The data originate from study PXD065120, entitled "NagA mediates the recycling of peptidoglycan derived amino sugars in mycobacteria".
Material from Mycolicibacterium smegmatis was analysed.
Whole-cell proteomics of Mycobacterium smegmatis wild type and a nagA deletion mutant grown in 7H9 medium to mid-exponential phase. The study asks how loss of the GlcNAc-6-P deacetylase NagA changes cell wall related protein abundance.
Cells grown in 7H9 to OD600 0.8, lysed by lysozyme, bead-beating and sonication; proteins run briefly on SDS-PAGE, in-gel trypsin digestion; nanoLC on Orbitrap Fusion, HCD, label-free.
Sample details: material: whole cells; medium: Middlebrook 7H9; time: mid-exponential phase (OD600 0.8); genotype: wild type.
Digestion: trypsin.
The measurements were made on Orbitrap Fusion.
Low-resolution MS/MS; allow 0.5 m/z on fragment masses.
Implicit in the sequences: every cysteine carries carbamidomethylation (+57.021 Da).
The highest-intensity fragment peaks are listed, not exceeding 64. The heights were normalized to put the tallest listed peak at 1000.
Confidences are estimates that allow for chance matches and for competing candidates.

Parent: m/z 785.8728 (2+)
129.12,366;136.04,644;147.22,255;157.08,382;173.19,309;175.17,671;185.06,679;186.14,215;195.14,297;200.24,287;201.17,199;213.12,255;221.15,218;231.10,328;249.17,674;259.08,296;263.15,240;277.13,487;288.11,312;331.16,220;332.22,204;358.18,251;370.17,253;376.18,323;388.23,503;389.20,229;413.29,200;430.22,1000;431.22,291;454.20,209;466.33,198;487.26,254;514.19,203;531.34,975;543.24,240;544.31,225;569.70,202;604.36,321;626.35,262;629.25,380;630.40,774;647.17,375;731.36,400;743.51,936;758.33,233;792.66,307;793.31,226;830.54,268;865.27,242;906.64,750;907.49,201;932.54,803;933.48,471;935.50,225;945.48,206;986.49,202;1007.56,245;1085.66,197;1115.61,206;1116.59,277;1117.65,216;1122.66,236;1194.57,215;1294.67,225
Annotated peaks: 175.17 y(1), 430.22 y(4), 531.34 y(5), 630.40 y(6), 743.51 y(7), 906.64 y(8), 1007.56 y(9), 1122.66 y(10), 1294.67 y(12), 277.13 b(2), 157.08 y(1)-H2O, 413.29 y(4)-NH3, 259.08 b(2)-H2O, 249.17 a(2), 136.04 imm(Y), 907.49 y(8) M+1
Best hit: EFGDDTYLVTPTGR
Assignment confidence: 0.99
Molecular formula: C69H103N17O25 | Monoisotopic mass: 1569.7311 Da | Share of listed intensity explained: 39% | Backbone bonds with an ion: 9 of 13 | Organism: Mycolicibacterium smegmatis | Neutral mass: 1569.731 Da | Order not shown by the fragments: E1-F2, G3-D4, P11-G13